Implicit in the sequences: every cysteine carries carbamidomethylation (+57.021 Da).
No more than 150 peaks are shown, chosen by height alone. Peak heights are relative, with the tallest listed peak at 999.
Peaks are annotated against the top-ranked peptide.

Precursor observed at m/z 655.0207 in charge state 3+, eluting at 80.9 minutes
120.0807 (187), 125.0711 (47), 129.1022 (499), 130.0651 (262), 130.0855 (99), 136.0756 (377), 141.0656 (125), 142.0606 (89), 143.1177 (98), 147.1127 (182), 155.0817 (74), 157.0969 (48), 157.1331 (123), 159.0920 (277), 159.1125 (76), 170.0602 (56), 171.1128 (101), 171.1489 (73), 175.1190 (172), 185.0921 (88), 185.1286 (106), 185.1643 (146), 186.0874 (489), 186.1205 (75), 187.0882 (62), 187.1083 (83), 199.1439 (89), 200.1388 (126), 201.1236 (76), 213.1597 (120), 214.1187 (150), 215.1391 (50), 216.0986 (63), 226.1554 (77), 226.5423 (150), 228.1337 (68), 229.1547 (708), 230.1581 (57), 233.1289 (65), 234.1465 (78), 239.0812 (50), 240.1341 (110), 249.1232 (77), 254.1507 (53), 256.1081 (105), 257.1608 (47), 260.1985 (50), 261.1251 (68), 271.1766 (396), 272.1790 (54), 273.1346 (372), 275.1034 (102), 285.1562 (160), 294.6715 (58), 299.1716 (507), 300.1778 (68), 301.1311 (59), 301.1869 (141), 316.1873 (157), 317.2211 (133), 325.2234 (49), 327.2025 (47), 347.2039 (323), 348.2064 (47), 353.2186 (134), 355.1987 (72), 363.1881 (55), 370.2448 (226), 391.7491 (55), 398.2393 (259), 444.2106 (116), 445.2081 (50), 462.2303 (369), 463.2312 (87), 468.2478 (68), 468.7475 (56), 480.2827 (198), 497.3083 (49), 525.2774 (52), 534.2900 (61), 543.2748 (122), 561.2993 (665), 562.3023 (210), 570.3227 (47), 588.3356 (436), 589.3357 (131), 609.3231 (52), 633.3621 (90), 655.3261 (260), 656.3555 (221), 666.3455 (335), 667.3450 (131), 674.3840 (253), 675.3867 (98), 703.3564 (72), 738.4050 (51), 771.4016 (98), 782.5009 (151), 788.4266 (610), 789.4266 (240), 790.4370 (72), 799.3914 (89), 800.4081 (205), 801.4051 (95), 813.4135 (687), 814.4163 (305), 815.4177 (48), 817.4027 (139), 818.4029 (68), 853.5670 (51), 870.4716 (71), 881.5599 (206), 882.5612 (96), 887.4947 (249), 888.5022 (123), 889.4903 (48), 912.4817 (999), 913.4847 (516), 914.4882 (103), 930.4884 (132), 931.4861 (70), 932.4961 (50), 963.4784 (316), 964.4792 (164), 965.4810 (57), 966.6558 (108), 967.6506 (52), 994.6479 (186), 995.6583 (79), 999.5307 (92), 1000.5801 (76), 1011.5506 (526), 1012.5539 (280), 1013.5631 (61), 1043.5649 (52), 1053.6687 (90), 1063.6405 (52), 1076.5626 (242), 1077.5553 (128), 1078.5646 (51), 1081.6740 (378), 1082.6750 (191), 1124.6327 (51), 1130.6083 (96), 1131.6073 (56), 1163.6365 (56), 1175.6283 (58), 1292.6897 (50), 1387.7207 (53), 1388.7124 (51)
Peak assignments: 175.1190 y_1 +R, 347.2039 y_3 +AT, 462.2303 y_4 +D, 561.2993 y_5 +V, 674.3840 y_6 +I, 788.4266 y_7 +N, 887.4947 y_8 +V, 1000.5801 y_9 +I, 1163.6365 y_10 +Y, 1292.6897 y_11 +E, 187.1083 b_2 +VS, 444.2106 b_4 +QE, 543.2748 b_5 +V, 800.4081 b_7 +KE, 963.4784 b_8 +Y, 1076.5626 b_9 +I, 1175.6283 b_10 +V, 445.2081 y_4-17, 771.4016 y_7-17, 870.4716 y_8-17, 159.1125 a_2, 327.2025 IVN internal, 534.2900 KEYI internal, 136.0756 imm(Y), 348.2064 y_3+i, 463.2312 y_4+i, 562.3023 y_5+i, 675.3867 y_6+i, 789.4266 y_7+i, 790.4370 y_7+2i, 801.4051 b_7+i, 888.5022 y_8+i, 964.4792 b_8+i, 965.4810 b_8+2i
Candidate peptides:
1. VSQEVKEYIVNIVDATR (0.99)
PTMs: none
Monoisotopic mass: 1962.0422 Da
Explained intensity: 25%
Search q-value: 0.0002
Protein match: MoxR-like ATPase (Ferpe_1027, H9UC92)
Position in protein: 216-232
Observed mass: 1962.040 Da
Probable second peptide in the scan: GGALVVFGEYGLK/2 at m/z 655.36, with 147.1127 y_1, 186.0874 b_3, 260.1985 y_2, 299.1716 b_4, 317.2211 y_3, 398.2393 b_5, 480.2827 y_4, 497.3083 b_6, 609.3231 y_5, 666.3455 y_6, 813.4135 y_7, 912.4817 y_8, 1011.5506 y_9, 1124.6327 y_10

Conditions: The sample analysed here came from Fervidobacterium pennivorans DSM 9078. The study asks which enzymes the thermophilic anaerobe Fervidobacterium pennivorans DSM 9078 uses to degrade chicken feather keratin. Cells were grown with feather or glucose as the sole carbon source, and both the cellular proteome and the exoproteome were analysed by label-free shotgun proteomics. Digestion enzyme: trypsin. Measurements were performed with Orbitrap Exploris 480 as the instrument.